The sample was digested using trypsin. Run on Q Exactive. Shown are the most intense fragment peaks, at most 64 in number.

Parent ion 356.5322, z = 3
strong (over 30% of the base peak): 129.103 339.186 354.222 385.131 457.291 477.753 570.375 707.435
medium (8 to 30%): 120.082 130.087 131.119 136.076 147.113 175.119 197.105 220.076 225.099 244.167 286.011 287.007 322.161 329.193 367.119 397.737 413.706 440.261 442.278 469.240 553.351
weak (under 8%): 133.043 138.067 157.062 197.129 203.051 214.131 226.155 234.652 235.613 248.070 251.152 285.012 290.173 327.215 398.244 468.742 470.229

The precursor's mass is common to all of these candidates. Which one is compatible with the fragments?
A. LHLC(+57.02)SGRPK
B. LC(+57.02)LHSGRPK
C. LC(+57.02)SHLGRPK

Answer C: LC(+57.02)SHLGRPK. Totals of matched b and y ions: 5 for A, 5 for B and 8 for C.

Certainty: very high
Ions assigned: y1 at 147.113; y2 at 244.167; y4 at 457.291; y5 at 570.375; y6 at 707.435; y6 2+ at 354.222; y7 2+ at 397.737; y8 2+ at 477.753; y1-H2O at 129.103; y1-NH3 at 130.087; y2-H2O at 226.155; y4-NH3 at 440.261; y5-NH3 at 553.351; y8-NH3 2+ at 469.240; internal SH-CO at 197.105; internal GR at 214.131; internal C(+57.02)S-CO at 220.076; internal SH at 225.099; internal C(+57.02)S at 248.070; internal HL at 251.152; internal LGR at 327.215; internal C(+57.02)SH-H2O at 367.119; internal C(+57.02)SH at 385.131; imm. C(cam) at 133.043